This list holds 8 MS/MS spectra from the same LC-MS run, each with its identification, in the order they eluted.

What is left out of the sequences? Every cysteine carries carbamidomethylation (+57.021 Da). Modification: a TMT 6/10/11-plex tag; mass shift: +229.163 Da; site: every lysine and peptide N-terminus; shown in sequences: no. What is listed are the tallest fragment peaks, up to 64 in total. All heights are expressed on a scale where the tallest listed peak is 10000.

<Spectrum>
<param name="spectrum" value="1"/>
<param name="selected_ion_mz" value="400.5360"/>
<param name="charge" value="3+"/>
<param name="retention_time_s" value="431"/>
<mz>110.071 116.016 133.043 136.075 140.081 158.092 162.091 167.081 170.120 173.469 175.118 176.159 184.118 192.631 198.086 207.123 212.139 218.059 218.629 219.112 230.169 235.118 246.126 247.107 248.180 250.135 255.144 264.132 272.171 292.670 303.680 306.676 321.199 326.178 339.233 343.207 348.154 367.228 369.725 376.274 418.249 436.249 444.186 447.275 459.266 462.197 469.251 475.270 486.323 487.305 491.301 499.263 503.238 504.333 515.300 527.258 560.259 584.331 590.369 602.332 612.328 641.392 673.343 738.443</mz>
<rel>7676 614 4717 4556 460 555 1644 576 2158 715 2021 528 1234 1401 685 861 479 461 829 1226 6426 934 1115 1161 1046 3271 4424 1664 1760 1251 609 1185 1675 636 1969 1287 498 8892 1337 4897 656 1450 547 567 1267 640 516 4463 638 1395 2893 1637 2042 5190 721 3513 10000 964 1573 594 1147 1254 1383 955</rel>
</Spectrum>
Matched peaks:
175.118  y1
272.171  y2
343.207  y3
503.238  y4
560.259  y5
673.343  y6
367.228  b1
184.118  b1 2+
527.258  b2
264.132  b2 2+
158.092  y1-NH3
255.144  y2-NH3
326.178  y3-NH3
339.233  a1
499.263  a2
218.059  internal GC
110.071  immonium H
133.043  immonium C(cam)
230.169  intact tag
Candidates:
1. HCIGCAPR (99%)
Molecular formula: C46[13C]4H83N16[15N]O13S2 | Calculated mass: 1198.5902 Da | Explained intensity: 50%

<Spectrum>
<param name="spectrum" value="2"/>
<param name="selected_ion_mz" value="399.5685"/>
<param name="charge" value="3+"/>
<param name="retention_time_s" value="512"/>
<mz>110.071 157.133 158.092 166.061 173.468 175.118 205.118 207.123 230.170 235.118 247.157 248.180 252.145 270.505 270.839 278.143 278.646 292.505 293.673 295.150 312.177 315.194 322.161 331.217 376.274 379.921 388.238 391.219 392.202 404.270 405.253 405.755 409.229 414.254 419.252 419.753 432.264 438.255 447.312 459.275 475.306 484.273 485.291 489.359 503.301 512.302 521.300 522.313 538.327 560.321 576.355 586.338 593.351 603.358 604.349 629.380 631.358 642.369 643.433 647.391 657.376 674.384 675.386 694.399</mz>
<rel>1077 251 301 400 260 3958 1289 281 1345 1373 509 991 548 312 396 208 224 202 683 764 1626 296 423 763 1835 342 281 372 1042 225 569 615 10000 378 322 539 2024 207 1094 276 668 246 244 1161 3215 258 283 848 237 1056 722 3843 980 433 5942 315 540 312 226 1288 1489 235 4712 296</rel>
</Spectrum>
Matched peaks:
175.118  y1
312.177  y2
409.229  y3
205.118  y3 2+
522.313  y4
593.351  y5
694.399  y6
331.217  b1
432.264  b2
503.301  b3
604.349  b4
675.386  b5
158.092  y1-NH3
295.150  y2-NH3
391.219  y3-H2O
392.202  y3-NH3
414.254  b2-H2O
485.291  b3-H2O
586.338  b4-H2O
657.376  b5-H2O
404.270  a2
475.306  a3
576.355  a4
647.391  a5
207.123  internal PH-CO
235.118  internal PH
110.071  immonium H
230.170  intact tag
Candidates:
1. TTATAIPHR (99%)
Molecular formula: C49[13C]4H90N15[15N]O15 | Calculated mass: 1195.6876 Da | Explained intensity: 75%

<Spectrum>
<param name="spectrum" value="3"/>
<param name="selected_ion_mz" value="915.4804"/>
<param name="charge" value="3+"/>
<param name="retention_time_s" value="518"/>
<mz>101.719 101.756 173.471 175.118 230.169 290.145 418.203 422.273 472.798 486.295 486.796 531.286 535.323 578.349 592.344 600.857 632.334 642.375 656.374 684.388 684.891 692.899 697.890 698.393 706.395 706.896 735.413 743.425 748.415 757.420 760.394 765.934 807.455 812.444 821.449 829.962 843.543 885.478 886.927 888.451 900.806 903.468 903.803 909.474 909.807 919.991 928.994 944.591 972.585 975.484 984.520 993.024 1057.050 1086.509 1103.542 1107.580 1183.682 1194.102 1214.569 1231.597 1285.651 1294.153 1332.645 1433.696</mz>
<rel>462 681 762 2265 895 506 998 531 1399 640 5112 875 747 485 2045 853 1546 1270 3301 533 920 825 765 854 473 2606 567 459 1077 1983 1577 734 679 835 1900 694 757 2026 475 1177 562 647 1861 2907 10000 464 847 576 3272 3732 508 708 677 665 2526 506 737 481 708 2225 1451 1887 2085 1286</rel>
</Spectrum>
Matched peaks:
175.118  y1
290.145  y2
418.203  y3
531.286  y4
632.334  y5
760.394  y6
888.451  y7
975.484  y8
1103.542  y9
1231.597  y10
1332.645  y11
1433.696  y12
886.927  y15 2+
1194.102  y18 2+
843.543  b3
422.273  b3 2+
972.585  b4
486.796  b4 2+
535.323  b5 2+
1183.682  b6
592.344  b6 2+
656.374  b7 2+
706.896  b8 2+
757.420  b9 2+
821.449  b10 2+
885.478  b11 2+
928.994  b12 2+
993.024  b13 2+
1057.050  b14 2+
1107.580  b15 2+
1285.651  b18 2+
1086.509  y9-NH3
1214.569  y10-NH3
697.890  b8-H2O 2+
748.415  b9-H2O 2+
812.444  b10-H2O 2+
919.991  b12-H2O 2+
944.591  a4
909.474  parent-H2O 3+
909.807  parent-NH3 3+
230.169  intact tag
698.393  b8-H2O 2+ isotope
Candidates:
1. QKQEPNQTTQQSQQTLQDR (99%)
Molecular formula: C107[13C]8H192N34[15N]2O41 | Calculated mass: 2743.4255 Da | Explained intensity: 80%

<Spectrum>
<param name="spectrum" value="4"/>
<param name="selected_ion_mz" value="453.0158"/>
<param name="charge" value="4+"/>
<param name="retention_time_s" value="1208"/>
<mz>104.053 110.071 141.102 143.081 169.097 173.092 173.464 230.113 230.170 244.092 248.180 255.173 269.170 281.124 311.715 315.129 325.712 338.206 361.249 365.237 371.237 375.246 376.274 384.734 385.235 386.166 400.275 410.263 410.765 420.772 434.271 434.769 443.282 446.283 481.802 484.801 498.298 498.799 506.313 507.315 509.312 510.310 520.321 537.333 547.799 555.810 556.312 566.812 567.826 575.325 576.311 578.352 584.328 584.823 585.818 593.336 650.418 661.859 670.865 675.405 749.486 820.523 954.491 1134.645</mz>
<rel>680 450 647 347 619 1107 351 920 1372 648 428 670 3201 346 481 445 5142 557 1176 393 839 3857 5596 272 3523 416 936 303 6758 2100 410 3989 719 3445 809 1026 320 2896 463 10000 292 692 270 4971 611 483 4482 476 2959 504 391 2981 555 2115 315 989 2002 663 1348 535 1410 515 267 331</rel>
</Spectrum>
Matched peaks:
376.274  y1
507.315  y2
578.352  y3
675.405  y4
338.206  y4 2+
400.275  b2
537.333  b3
269.170  b3 2+
650.418  b4
325.712  b4 2+
749.486  b5
375.246  b5 2+
820.523  b6
410.765  b6 2+
446.283  b7 2+
481.802  b8 2+
510.310  b9 2+
1134.645  b10
567.826  b10 2+
141.102  internal PA-CO
143.081  internal AA
169.097  internal PA
244.092  internal AGD
315.129  internal AAGD
104.053  immonium M
110.071  immonium H
230.170  intact tag
Candidates:
1. GLHLVAAAGDPAMK (99%)
Molecular formula: C75[13C]8H139N19[15N]2O21S | Calculated mass: 1808.0384 Da | Explained intensity: 63%

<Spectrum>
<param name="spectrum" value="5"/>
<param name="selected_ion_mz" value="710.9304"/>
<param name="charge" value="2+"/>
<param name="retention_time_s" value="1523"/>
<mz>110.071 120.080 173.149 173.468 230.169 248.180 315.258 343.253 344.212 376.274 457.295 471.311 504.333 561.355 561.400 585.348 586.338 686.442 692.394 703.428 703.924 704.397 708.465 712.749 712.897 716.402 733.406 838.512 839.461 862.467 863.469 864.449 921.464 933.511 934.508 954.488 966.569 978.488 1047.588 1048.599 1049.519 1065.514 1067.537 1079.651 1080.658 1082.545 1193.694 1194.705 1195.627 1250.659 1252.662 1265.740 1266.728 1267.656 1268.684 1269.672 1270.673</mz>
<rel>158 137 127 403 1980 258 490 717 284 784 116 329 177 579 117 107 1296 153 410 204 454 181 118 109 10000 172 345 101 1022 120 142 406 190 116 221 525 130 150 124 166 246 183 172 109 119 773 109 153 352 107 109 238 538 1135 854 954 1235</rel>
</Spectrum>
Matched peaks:
376.274  y1
344.212  b1
457.295  b2
585.348  b3
120.080  immonium F
230.169  intact tag
Candidates:
1. NLQEFALK (90%)
Molecular formula: C60[13C]8H111N13[15N]2O17 | Calculated mass: 1419.8491 Da | Explained intensity: 11%

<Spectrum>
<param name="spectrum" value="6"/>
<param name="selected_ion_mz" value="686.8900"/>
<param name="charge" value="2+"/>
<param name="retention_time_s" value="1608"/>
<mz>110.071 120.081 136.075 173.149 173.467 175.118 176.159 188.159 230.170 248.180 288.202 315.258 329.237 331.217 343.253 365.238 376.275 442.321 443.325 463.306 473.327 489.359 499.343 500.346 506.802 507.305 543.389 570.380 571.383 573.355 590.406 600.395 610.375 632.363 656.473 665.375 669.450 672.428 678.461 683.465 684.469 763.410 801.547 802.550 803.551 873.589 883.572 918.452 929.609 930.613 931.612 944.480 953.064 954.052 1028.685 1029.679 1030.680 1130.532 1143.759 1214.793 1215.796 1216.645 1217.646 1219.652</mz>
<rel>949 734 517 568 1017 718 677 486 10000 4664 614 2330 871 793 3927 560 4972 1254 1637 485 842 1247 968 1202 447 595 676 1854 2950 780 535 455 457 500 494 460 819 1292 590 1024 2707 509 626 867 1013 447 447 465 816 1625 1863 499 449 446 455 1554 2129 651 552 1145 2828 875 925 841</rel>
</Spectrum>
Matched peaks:
376.275  y1
463.306  y2
610.375  y3
331.217  b1
632.363  b4
473.327  a3
120.081  immonium F
230.170  intact tag
Candidates:
1. TVAMMFSK (90%)
Molecular formula: C56[13C]8H107N11[15N]2O15S2 | Calculated mass: 1371.7660 Da | Explained intensity: 23%
Probable second peptide in the scan: IVGALPTIK, 2+, precursor 685.46. Ions: b2 442.321, y2 489.359, b3 499.343, b4 570.380, y3 590.406, b5 683.465

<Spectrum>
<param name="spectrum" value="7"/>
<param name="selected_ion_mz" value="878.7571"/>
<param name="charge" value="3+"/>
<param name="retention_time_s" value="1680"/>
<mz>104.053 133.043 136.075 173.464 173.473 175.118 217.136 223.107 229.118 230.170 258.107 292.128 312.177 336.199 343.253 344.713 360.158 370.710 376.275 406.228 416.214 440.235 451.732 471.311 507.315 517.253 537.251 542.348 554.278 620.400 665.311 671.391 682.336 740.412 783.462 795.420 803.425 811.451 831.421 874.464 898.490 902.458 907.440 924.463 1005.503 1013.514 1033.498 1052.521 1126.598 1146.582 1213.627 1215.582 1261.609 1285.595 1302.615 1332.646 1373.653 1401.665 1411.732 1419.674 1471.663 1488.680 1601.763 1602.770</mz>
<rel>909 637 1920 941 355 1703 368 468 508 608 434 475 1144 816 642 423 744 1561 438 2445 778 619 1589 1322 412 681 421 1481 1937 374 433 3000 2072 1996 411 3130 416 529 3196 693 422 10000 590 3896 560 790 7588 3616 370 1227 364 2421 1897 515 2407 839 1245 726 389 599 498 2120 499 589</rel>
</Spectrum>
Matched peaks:
175.118  y1
312.177  y2
440.235  y3
554.278  y4
682.336  y5
795.420  y6
924.463  y7
1052.521  y8
1215.582  y9
1302.615  y10
1373.653  y11
1488.680  y12
1601.763  y13
343.253  b1
471.311  b2
542.348  b3
671.391  b4
831.421  b5
902.458  b6
1033.498  b7
1146.582  b8
1261.609  b9
1332.646  b10
1419.674  b11
537.251  y4-NH3
665.311  y5-NH3
907.440  y7-NH3
1285.595  y10-NH3
1471.663  y12-NH3
1401.665  b11-H2O
803.425  a5
874.464  a6
1005.503  a7
229.118  internal ID
258.107  internal QE
292.128  internal YQ
360.158  internal MID
104.053  immonium M
133.043  immonium C(cam)
136.075  immonium Y
230.170  intact tag
1602.770  y13 isotope
Candidates:
1. LQAECAMIDASYQELQNQHR (99%)
Molecular formula: C107[13C]4H177N32[15N]O37S2 | Calculated mass: 2633.2529 Da | Explained intensity: 81%

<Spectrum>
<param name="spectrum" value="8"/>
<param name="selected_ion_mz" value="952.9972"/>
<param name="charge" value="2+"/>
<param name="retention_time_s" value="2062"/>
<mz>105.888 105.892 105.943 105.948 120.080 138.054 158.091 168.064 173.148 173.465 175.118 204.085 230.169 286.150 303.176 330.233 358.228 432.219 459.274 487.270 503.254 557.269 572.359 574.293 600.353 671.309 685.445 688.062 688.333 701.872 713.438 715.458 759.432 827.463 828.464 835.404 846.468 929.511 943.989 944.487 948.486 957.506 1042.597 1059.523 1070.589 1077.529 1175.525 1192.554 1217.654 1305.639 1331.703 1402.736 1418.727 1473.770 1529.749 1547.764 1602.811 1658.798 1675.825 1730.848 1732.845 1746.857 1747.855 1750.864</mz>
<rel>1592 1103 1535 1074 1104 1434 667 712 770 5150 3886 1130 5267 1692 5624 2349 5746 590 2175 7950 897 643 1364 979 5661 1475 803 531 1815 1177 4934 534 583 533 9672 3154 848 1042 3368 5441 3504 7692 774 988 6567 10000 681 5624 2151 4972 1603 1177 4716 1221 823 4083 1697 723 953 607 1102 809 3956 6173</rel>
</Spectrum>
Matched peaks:
175.118  y1
303.176  y2
432.219  y3
503.254  y4
574.293  y5
688.333  y6
835.404  y7
948.486  y8
1077.529  y9
1192.554  y10
1305.639  y11
1418.727  y12
1547.764  y13
358.228  b1
487.270  b2
600.353  b3
713.438  b4
828.464  b5
957.506  b6
1070.589  b7
1217.654  b8
1331.703  b9
1402.736  b10
1473.770  b11
1602.811  b12
158.091  y1-NH3
286.150  y2-NH3
557.269  y5-NH3
671.309  y6-NH3
1059.523  y9-H2O
1175.525  y10-NH3
1529.749  y13-H2O
330.233  a1
459.274  a2
572.359  a3
685.445  a4
929.511  a6
1042.597  a7
943.989  parent-H2O 2+
944.487  parent-NH3 2+
120.080  immonium F
230.169  intact tag
Candidates:
1. QELLDEIFNAAEQR (99%)
Molecular formula: C80[13C]4H134N21[15N]O28 | Calculated mass: 1903.9842 Da | Explained intensity: 81%

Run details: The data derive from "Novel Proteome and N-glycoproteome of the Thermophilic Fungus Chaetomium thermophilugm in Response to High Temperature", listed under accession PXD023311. Sample origin: Thermochaetoides thermophila. Sample details: strain: CGMCC 3.17990; material: mycelium; medium: CCM medium; time: 3 days growth; temperature: 30, 50 and 55 °C mixed in one TMT set; fraction: 14. The protease here was trypsin. Instrument: Q Exactive Plus, HCD.